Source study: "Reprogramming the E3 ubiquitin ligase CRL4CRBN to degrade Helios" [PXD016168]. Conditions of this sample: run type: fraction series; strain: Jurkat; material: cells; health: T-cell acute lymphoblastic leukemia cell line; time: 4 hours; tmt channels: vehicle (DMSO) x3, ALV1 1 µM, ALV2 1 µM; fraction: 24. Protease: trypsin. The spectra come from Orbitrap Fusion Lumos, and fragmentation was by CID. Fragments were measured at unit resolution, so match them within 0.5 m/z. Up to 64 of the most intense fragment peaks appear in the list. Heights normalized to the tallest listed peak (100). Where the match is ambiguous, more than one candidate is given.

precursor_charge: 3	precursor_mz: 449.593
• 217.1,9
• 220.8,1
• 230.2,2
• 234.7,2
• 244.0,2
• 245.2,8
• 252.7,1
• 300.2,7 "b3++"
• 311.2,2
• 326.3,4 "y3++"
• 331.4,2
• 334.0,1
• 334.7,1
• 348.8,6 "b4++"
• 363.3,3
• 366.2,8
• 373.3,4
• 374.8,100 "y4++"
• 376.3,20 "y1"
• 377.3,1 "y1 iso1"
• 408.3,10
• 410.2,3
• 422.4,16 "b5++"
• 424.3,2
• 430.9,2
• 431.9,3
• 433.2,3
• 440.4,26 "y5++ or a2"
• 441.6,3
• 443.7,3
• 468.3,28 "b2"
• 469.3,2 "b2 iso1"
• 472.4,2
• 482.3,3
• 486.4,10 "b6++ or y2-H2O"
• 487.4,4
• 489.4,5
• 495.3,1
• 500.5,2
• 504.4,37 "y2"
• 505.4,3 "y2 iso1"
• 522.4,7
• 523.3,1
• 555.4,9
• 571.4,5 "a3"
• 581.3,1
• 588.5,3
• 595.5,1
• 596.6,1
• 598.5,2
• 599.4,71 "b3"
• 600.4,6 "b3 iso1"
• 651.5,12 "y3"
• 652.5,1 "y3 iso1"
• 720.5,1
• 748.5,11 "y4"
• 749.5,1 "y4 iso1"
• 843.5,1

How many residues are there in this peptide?
A total of 7 residues.

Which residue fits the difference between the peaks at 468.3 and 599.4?
The gap comes to 131.1. The residue that fits is methionine (M), residue mass 131.0.

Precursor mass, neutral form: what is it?
1345.757 Da, where the mass equals 3 times (m/z − 1.00728).

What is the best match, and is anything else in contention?
(tmt)-THMPFQK(tmt)
Confidence: 0.99

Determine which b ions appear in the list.
b2, b3, b4 and b5.